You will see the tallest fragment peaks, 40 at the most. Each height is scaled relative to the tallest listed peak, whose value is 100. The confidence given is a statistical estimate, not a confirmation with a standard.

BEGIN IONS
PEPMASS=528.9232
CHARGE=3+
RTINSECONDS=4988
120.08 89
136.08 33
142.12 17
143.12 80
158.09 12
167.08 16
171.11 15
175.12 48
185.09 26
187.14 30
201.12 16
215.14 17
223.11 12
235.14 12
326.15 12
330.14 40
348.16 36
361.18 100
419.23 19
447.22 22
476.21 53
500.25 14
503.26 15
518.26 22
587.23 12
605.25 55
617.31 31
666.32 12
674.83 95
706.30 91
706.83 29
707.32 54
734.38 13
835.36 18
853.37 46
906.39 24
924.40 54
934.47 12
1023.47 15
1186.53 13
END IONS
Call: ITPSYVAFTEDGER 0.98
Modified residues: none
Error: +0.6 ppm
Backbone bonds with an ion: 10 of 13
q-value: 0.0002
Peak labels: 175.12 (y1); 361.18 (y3); 476.21 (y4); 605.25 (y5); 706.30 (y6); 853.37 (y7); 924.40 (y8); 1023.47 (y9); 1186.53 (y10); 215.14 (b2); 158.09 (y1-17); 835.36 (y7-18); 906.39 (y8-18); 187.14 (a2); 143.12 (internal-VA-28); 167.08 (internal-PS-18); 171.11 (internal-VA); 185.09 (internal-PS); 330.14 (internal-PSY-18); 348.16 (internal-PSY); 419.23 (internal-VAFT); 447.22 (internal-PSYV); 518.26 (internal-PSYVA); 120.08 (F immonium); 136.08 (Y immonium)

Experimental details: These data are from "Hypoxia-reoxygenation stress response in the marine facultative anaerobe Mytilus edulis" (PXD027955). This one is from Mytilus edulis. Conditions of this sample: material: digestive gland mitochondria; extract: phosphoprotein enrichment; treatment: hypoxia-reoxygenation (10 min anoxia, 15 min reoxygenation). Digested with trypsin. These spectra were measured on Q Exactive.